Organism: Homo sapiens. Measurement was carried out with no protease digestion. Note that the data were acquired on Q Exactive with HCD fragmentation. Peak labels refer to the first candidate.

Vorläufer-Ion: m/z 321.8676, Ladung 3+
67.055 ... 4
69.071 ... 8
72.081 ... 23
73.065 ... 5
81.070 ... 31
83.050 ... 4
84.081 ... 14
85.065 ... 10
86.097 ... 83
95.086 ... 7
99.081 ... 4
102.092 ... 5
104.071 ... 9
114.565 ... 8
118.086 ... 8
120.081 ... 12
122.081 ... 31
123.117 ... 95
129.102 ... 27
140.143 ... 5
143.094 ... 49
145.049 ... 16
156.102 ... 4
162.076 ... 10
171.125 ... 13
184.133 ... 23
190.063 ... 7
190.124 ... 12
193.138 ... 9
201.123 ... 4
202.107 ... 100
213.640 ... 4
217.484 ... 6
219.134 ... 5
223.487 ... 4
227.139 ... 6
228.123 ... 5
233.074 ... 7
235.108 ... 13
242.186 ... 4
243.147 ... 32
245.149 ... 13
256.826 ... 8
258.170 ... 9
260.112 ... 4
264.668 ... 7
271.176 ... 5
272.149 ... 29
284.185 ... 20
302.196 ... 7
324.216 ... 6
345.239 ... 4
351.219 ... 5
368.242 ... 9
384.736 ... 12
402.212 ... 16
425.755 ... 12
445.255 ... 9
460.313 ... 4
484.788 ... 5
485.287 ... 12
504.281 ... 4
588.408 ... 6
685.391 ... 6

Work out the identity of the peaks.
- y1 +V, 118.086
- y2 +T, 219.134
- y4 +IK, 460.313
- y5 +K, 588.408
- y6^2 +F, 368.242
- y7^2 +D, 425.755
- b4, 504.281
- a2, 201.123
- Imm-V, 72.081
- Imm-K-NH3, 84.081
- Imm-L/I, 86.097
- Imm-F, 120.081

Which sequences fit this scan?
IDFKIKTV
Chance of being right: 0.99
Next best: none found

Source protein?
Ras-related protein Rab-10 (RAB10, P61026), residues 44 to 51.

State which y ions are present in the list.
y1, y2, y4, y5, y6 and y7.

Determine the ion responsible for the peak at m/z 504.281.
You are looking at b4 at m/z 504.281, which corresponds to the first 4 residues (IDFK), charge 1+.